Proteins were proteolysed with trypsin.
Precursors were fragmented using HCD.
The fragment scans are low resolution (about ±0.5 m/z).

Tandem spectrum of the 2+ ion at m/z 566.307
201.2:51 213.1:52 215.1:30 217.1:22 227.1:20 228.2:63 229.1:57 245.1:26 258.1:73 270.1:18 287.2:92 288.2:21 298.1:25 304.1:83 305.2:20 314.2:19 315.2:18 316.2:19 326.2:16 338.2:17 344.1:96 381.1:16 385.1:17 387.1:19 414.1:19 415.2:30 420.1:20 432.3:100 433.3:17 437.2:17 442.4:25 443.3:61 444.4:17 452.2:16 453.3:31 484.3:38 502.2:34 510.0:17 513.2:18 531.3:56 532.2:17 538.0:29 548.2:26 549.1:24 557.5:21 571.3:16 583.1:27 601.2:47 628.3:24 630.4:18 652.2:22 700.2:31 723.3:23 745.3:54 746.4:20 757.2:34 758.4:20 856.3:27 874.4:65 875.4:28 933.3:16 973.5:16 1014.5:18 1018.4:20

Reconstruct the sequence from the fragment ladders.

The precursor ion (m/z 566.307, charge 2+) has a neutral mass of 1130.599 Da.

Reading from the C-terminal end, the y series starts at water plus a proton (19.018):
y2 304.1: +285.1 = possibly E + R, or V + W
y3 432.3: +128.2 = K/Q
y4 531.3: +99.0 = V
y5 630.4: +99.1 = V
y6 745.3: +114.9 = D
y7 874.4: +129.1 = E
y8 973.5: +99.1 = V
End of the y ladder to MH+: 158.1 = possibly A + S, or G + T

Starting from a proton (1.007), the b series reads from the N-terminus:
b 258.1: +257.1 = possibly A + W, or C(+57.02) + P, or E + K/Q, or R + T
b 387.1: +129.0 = E
b 502.2: +115.1 = D
b 601.2: +99.0 = V
b 700.2: +99.0 = V
b 1014.5: +314.3 = possibly K/Q + W
What is left from the last b ion to MH+ less water: 99.1 = V

Joining the ladders at b 1014.5 and y 304.1: 186.0 = W

Putting the steps together: <158.1>VEDVV(K/Q)WV. This is not a full sequence.

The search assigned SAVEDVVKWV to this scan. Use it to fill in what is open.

158.1: SA, 158.069 by calculation
Whole peptide: calculated 1130.597 Da, measured 1130.599.

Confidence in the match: very strong, 99%
Fragment ions:
  258.1 b3
  304.1 y2
  387.1 b4
  432.3 y3
  433.3 y3 isotope
  502.2 b5
  531.3 y4
  532.2 y4 isotope
  557.5 p-H2O(2+)
  583.1 b6-H2O
  601.2 b6
  630.4 y5
  700.2 b7
  745.3 y6
  746.4 y6 isotope
  874.4 y7
  875.4 y7 isotope
  973.5 y8
  1014.5 b9